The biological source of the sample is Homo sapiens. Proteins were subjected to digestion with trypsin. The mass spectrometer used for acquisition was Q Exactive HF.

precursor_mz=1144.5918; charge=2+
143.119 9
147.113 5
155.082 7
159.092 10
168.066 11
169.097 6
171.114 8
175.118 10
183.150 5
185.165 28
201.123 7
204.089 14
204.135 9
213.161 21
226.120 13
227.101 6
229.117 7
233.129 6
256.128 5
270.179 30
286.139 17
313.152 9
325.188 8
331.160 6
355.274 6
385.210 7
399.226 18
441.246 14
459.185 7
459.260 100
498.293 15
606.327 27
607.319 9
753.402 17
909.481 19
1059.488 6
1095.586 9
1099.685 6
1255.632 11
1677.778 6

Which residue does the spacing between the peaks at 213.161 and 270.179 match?
Between the peaks lies a gap of 57.018, matching glycine (G), for which the residue mass is 57.021.

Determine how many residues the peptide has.
Number of residues: 22.

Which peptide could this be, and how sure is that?
VIGIDLGTTYC[+57.0215]SVGVFFPGTGK
How sure: 0.99

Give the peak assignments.
- 143.119: internal-IG-CO
- 147.113: y1
- 155.082: internal-PG
- 171.114: internal-IG
- 185.165: a2
- 201.123: internal-ID-CO
- 204.135: y2
- 213.161: b2
- 229.117: internal-ID
- 256.128: internal-PGT
- 270.179: b3
- 286.139: internal-GID
- 313.152: internal-PGTG
- 399.226: internal-IGID
- 441.246: y5-H2O
- 459.260: y5
- 498.293: b5
- 606.327: y6
- 753.402: y7
- 909.481: y9
- 1095.586: y11
- 1255.632: y12
- 1677.778: y16

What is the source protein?
Heat shock 70 kDa protein 13 (HSPA13, P48723), residues 33 to 54.

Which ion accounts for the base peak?
m/z 459.260, ion y5, the last 5 residues (PGTGK), charge 1+.